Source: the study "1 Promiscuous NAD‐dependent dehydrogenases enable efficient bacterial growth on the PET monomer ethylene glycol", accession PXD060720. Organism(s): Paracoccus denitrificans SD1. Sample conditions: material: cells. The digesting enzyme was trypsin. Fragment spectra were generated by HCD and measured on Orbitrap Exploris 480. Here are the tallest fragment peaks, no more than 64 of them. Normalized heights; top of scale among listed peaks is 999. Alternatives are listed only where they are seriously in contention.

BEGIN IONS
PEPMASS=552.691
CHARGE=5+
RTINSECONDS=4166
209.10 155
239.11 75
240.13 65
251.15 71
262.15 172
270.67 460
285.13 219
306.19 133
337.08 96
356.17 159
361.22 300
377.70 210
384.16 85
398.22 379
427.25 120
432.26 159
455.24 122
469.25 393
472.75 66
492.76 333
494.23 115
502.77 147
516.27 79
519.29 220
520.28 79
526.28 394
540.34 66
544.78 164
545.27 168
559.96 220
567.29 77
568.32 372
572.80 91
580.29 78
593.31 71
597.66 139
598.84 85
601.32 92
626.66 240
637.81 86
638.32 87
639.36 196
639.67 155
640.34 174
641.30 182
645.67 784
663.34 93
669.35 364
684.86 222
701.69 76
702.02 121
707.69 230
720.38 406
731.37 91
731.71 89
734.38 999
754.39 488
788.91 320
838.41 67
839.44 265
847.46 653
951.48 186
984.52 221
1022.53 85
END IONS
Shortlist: {"IFHAVADAGSLTHAGDVLHLSQSAVSR": 0.99}
Elemental formula: C120H191N37O38 | Explained intensity: 73% | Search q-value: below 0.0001 | Source protein: Transcriptional regulator, LysR family (Pden_3972, A1B944) | Residues: 15-41 | Species: Paracoccus denitrificans | Neutral mass: 2758.419 Da
Matched peaks: internal HA = 209.10; internal TH = 239.11; internal LH = 251.15; y(2) = 262.15; internal FH = 285.13; internal FHA = 356.17; y(3) = 361.22; b(7) 2+ = 377.70; b(3) = 398.22; y(4) = 432.26; internal FHAV = 455.24; b(4) = 469.25; y(9) 2+ = 492.76; y(5) = 519.29; y(15) 3+ = 526.28; y(16) 3+ = 559.96; b(5) = 568.32; y(17) 3+ = 597.66; y(11) 2+ = 598.84; y(18) 3+ = 626.66; b(19) 3+ = 638.32; b(6) = 639.36; y(19) 3+ = 645.67; y(20) 3+ = 669.35; y(13) 2+ = 684.86; y(21) 3+ = 707.69; y(14) 2+ = 720.38; y(22) 3+ = 731.37; y(7) = 734.38; b(7) = 754.39; y(15) 2+ = 788.91; y(16) 2+ = 839.44; y(8) = 847.46; y(9) = 984.52